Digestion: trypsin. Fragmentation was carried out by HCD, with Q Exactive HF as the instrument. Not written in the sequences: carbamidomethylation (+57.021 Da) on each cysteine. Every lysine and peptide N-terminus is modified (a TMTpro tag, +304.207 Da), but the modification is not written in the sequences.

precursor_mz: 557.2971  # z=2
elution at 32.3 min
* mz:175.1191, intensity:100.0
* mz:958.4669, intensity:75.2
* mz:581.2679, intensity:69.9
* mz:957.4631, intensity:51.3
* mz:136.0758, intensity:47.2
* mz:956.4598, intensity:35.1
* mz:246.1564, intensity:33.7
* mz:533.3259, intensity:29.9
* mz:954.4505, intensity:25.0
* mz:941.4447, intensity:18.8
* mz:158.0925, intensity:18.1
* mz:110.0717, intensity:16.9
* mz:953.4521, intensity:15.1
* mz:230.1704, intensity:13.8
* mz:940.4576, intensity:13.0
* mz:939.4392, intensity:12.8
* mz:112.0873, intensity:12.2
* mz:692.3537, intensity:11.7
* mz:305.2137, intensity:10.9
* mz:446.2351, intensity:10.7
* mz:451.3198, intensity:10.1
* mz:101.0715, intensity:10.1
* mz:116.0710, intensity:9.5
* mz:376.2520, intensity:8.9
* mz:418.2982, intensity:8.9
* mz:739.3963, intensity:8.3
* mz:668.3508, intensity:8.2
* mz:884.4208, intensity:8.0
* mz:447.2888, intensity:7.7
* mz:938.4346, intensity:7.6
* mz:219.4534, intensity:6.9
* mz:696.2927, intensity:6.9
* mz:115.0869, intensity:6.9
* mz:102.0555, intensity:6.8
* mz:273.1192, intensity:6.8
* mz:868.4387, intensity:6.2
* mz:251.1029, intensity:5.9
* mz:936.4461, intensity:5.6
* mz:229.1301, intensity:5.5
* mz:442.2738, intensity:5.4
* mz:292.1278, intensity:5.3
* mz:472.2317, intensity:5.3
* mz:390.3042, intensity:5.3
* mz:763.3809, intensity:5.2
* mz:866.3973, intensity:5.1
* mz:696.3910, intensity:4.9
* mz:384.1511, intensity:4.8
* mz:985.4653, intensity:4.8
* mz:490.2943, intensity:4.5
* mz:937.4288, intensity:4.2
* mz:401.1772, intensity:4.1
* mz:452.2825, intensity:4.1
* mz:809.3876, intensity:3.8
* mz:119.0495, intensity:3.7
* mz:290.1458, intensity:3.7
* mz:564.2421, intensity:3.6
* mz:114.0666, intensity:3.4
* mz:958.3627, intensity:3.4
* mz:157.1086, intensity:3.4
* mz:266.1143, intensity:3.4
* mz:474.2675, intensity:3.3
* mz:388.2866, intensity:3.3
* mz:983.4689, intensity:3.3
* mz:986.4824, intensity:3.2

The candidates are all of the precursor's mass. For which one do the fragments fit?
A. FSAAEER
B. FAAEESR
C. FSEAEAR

Option C. Matched b and y fragment ions: 2 for A, 2 for B and 6 for C.

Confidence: strong
Assigned peaks: y(1)+ at 175.1191, y(2)+ at 246.1564, y(4)+ at 446.2351, b(1)+ at 452.2825, b(4)+ at 739.3963, b(5)+ at 868.4387, y(1)-H2O+ at 157.1086, y(1)-NH3+ at 158.0925, y(2)-NH3+ at 229.1301, imm E at 102.0555, imm R-NH3 at 112.0873, cleaved tag at 305.2137